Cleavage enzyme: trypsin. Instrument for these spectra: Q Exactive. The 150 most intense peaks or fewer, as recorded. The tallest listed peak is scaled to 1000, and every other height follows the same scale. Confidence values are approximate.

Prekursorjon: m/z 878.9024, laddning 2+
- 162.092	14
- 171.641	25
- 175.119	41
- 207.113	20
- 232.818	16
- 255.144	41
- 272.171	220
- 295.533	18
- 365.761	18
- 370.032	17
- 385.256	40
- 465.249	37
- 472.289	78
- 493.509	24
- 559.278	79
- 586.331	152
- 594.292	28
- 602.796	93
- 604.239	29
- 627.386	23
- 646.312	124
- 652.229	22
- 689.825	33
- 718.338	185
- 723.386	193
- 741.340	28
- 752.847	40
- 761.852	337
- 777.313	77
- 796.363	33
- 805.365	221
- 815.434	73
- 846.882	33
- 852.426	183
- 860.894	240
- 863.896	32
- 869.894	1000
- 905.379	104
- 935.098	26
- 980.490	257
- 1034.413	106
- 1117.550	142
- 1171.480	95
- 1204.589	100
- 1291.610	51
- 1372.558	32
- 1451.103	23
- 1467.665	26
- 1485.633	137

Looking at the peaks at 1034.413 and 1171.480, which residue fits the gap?
It works out to 137.067, which fits histidine (H) (residue mass 137.059).

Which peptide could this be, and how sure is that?
FSSGSSSHQEHNSLPR
Conf.: very strong

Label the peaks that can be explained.
m/z 175.119: y1
m/z 207.113: a2
m/z 255.144: y2-17
m/z 272.171: y2
m/z 385.256: y3
m/z 472.289: y4
m/z 559.278: y9^2
m/z 586.331: y5
m/z 602.796: y10^2
m/z 646.312: y11^2
m/z 689.825: y12^2
m/z 718.338: y13^2
m/z 723.386: y6
m/z 752.847: y14-18^2
m/z 761.852: y14^2
m/z 777.313: b8
m/z 796.363: y15-18^2
m/z 805.365: y15^2
m/z 852.426: y7
m/z 869.894: p-18^2
m/z 905.379: b9
m/z 980.490: y8
m/z 1034.413: b10
m/z 1117.550: y9
m/z 1171.480: b11
m/z 1204.589: y10
m/z 1291.610: y11
m/z 1372.558: b13
m/z 1485.633: b14

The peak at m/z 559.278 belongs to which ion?
m/z 559.278 corresponds to y9^2, i.e. the last 9 residues (HQEHNSLPR), charge 2+.